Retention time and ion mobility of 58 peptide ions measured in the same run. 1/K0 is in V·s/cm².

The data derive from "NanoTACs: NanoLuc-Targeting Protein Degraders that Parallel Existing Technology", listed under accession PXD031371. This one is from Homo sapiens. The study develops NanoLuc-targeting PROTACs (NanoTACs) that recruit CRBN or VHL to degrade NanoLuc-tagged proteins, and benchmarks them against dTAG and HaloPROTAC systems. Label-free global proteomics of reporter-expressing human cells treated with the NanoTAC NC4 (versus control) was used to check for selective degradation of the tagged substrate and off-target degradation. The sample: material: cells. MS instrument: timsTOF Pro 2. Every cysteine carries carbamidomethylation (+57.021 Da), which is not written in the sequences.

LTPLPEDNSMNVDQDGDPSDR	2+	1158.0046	72.0	1.190
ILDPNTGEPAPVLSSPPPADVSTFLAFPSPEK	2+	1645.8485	108.6	1.498
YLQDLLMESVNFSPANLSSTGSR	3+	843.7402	108.6	0.975
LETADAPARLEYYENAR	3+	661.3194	66.6	0.869
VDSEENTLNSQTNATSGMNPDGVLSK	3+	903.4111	74.4	0.984
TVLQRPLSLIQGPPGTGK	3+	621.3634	79.7	0.803
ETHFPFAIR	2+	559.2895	68.9	0.900
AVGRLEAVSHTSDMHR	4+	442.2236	36.9	0.725
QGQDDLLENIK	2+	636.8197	66.6	0.940
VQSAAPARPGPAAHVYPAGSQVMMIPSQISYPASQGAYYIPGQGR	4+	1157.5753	94.5	0.993
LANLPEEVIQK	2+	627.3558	68.8	0.916
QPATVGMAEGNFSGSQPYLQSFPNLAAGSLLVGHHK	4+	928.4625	100.5	1.037
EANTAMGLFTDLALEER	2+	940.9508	104.9	1.133
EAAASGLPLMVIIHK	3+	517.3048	90.3	0.843
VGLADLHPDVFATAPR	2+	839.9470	87.6	1.098
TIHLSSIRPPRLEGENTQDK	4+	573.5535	59.1	0.860
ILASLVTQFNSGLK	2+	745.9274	93.3	1.011
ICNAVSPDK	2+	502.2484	15.6	0.802
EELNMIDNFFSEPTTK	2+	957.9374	101.0	1.116
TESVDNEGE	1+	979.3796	16.9	1.365
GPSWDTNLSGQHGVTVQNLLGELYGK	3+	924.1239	104.5	0.990
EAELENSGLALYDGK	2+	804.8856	74.7	1.017
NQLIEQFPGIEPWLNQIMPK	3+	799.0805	114.1	0.909
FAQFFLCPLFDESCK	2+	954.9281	108.2	1.131
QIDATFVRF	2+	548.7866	84.5	0.861
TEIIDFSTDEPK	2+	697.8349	74.7	0.989
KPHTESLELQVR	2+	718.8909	40.1	0.970
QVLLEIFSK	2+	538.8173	91.6	0.856
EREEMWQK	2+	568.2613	32.3	0.850
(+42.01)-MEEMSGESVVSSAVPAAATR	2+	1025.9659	93.9	1.237
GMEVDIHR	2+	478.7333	39.1	0.805
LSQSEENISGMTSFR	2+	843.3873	69.4	1.033
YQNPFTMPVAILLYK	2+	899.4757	111.7	1.097
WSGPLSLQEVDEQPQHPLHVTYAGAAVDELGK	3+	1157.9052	93.4	1.120
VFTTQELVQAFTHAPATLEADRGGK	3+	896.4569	100.7	1.103
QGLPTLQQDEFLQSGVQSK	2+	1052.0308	87.9	1.200
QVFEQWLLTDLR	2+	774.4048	104.7	1.035
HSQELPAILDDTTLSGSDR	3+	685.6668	82.3	0.833
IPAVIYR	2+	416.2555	67.8	0.770
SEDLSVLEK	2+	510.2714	55.3	0.830
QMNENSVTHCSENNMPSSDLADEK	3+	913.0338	55.8	0.952
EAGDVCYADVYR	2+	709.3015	59.8	0.947
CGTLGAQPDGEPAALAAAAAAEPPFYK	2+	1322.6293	97.9	1.321
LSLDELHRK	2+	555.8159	41.6	0.893
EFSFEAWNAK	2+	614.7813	83.0	0.906
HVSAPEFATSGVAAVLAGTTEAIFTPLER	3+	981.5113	115.5	1.191
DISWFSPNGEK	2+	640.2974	80.5	0.900
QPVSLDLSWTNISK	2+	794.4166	94.0	1.022
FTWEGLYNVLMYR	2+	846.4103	111.7	1.077
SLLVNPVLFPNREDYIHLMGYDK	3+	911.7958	102.6	1.041
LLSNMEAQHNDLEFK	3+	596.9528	66.3	0.853
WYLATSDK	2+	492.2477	54.5	0.815
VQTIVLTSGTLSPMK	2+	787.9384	82.2	1.065
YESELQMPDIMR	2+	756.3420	88.2	0.995
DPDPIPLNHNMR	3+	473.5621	55.3	0.739
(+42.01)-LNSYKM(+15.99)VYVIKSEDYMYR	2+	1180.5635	116.1	1.255
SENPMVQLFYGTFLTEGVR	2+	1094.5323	114.2	1.211
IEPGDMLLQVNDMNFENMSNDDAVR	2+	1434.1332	106.3	1.375